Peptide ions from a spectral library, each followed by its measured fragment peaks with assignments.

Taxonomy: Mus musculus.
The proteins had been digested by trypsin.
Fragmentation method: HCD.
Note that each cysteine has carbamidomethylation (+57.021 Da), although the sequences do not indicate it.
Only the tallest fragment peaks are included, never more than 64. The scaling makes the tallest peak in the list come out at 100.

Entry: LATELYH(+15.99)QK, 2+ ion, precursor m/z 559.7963
<pre>
84.045 Th / 12 [E-H2O immonium];
84.081 Th / 20 [K-NH3 immonium];
86.061 Th / 10;
86.097 Th / 100 [L/I immonium];
102.055 Th / 14 [E immonium];
110.071 Th / 22 [H immonium];
120.081 Th / 16;
129.102 Th / 44 [y1-H2O];
130.087 Th / 14 [y1-NH3];
136.076 Th / 45 [Y immonium];
143.118 Th / 16;
147.113 Th / 31 [y1];
155.082 Th / 8;
157.133 Th / 29 [a2];
158.093 Th / 7;
169.133 Th / 8;
171.113 Th / 16;
173.092 Th / 15;
173.128 Th / 21;
175.119 Th / 58;
183.113 Th / 17;
185.128 Th / 21 [b2];
201.123 Th / 19;
203.102 Th / 8;
211.145 Th / 6;
215.139 Th / 9;
216.402 Th / 15;
218.150 Th / 14;
231.114 Th / 12;
240.135 Th / 6;
243.133 Th / 10;
244.130 Th / 12;
249.123 Th / 17;
254.149 Th / 31;
258.143 Th / 11 [y2-NH3];
265.119 Th / 8;
268.167 Th / 6 [b3-H2O];
271.176 Th / 16;
272.159 Th / 11;
275.173 Th / 6 [y2];
276.156 Th / 14;
284.197 Th / 8;
317.220 Th / 7;
385.246 Th / 7;
388.257 Th / 6;
389.239 Th / 17;
408.216 Th / 7;
408.718 Th / 8;
411.200 Th / 7 [y3-NH3];
428.222 Th / 9 [y3];
432.220 Th / 10;
494.251 Th / 8 [y8-H2O++];
515.328 Th / 7;
541.348 Th / 13;
547.247 Th / 10;
591.287 Th / 19 [y4];
618.303 Th / 6;
619.305 Th / 6;
704.373 Th / 18 [y5];
747.359 Th / 14;
815.430 Th / 11;
917.471 Th / 8;
934.467 Th / 8 [y7];
961.452 Th / 7
</pre>
Confidence: probable, 90%